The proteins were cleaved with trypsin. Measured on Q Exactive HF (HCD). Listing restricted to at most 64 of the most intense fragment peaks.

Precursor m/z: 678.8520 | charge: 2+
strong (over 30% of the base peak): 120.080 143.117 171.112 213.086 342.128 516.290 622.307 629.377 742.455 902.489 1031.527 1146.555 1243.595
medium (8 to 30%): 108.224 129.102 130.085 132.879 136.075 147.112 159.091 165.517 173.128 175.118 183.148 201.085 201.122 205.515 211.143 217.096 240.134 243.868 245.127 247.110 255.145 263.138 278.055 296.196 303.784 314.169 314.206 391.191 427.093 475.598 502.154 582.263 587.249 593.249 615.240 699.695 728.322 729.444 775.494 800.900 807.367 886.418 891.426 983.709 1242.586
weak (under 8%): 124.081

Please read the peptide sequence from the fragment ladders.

The precursor sits at m/z 678.8520 with charge 2+, so the neutral mass is 1355.689 Da.

y series read C-terminus first; origin at water plus a proton (19.018):
y1 175.118: +156.100 = R
y 516.290: +341.172 = an unresolved gap
y 629.377: +113.087 = L/I
y 742.455: +113.078 = L/I
y 902.489: +160.034 = C(+57.02)
y 1031.527: +129.038 = E
y 1146.555: +115.028 = D
y 1243.595: +97.040 = P
From the last y ion to the whole peptide (MH+): 113.10 = L/I

The b ladder begins at 1.007 (a proton) and is read from the N-terminus:
b2 211.143: +210.136 = a gap that fits L/I + P (order open)
b 615.240: +404.097 = an unresolved gap
b 728.322: +113.082 = L/I

Result: LPDEC[+57.0215]LL(341.172 Da)R, incomplete where a mass is shown. Read L as L or I.

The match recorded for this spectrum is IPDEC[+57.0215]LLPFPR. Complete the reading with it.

The gap of 341.172 is PFP, calculated 341.174.
Calculated mass 1355.691 Da; observed 1355.689 Da.

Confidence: 0.99
Peak labels:
imm(F): 120.080
y1: 175.118
a2: 183.148
b2: 211.143
internal PD: 213.086
internal PF: 245.127
y2-17: 255.145
internal PDE: 342.128
internal PDEC[+57.0215]: 502.154
y4: 516.290
a5: 587.249
b5: 615.240
y10^2: 622.307
y5: 629.377
b6: 728.322
y6: 742.455
y7: 902.489
y8: 1031.527
y9: 1146.555
y10: 1243.595